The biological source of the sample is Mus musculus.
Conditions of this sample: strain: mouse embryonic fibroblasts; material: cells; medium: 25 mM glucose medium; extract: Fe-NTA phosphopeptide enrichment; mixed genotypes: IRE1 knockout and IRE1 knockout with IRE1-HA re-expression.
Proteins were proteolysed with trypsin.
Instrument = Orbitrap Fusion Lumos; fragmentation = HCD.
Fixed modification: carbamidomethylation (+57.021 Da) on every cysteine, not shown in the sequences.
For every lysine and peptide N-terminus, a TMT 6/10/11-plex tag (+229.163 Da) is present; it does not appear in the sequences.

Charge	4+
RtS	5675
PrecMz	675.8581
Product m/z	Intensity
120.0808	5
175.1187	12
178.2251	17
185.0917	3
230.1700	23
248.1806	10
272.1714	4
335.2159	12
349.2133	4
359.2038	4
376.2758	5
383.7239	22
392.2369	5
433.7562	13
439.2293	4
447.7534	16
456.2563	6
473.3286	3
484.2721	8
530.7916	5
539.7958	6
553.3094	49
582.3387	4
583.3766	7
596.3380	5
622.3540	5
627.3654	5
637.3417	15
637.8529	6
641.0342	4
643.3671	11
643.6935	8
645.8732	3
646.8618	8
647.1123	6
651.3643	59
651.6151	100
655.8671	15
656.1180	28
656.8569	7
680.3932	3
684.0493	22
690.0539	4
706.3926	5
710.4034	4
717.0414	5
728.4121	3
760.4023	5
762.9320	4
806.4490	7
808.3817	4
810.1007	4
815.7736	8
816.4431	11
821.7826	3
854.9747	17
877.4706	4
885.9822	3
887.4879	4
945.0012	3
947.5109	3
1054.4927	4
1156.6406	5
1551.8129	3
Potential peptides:
1. DRPVS(ph)QPSLVGSKEEPPPSR (0.99)
PTMs: phosphorylation on S5; Elemental formula: C108[13C]8H193N30[15N]2O39P; Calculated monoisotopic mass: 2699.4049 Da; Error: -0.6 ppm; Explained intensity: 54%; Precursor neutral mass: 2699.403 Da; Residues the ladder does not order: D1-V4, S5-Q6, G11-E15, P18-S19
Identified fragments: 175.1187: y1; 359.2038: y3; 456.2563: y4; 553.3094: y5; 656.8569: y10^2+; 706.3926: y11^2+; 762.9320: y12^2+; 806.4490: y13^2+; 854.9747: y14^2+; 349.2133: b4^2+; 439.2293: y4-NH3; 484.2721: b2-NH3; 680.3932: b4-NH3; 383.7239: b5-H3PO4^2+; 447.7534: b6-H3PO4^2+; 539.7958: b8-H3PO4^2+; 596.3380: b9-H3PO4^2+; 645.8732: b10-H3PO4^2+; 651.3643: prec-H3PO4^4+; 230.1700: intact tag; 651.6151: prec-H3PO4^4+ 13C